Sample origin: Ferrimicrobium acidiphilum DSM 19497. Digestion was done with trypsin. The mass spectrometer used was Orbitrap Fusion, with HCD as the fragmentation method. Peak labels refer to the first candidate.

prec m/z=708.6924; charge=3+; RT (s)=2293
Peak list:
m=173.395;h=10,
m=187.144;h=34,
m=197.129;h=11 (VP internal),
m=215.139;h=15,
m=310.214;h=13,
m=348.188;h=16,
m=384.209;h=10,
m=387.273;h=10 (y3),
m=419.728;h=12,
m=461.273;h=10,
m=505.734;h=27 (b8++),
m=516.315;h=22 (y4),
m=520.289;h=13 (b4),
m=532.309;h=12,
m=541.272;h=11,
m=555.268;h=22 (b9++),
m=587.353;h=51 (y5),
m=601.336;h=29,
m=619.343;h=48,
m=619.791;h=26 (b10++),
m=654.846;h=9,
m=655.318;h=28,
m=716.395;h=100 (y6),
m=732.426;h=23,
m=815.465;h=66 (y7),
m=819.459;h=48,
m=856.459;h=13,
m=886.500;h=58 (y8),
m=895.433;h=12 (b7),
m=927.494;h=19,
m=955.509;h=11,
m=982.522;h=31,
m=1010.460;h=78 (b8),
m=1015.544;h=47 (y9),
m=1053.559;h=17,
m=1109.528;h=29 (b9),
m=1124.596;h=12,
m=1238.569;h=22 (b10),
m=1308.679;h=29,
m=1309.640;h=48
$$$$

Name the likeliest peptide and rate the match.
1) TYRVPYDDVEAVEAEIVR (0.99)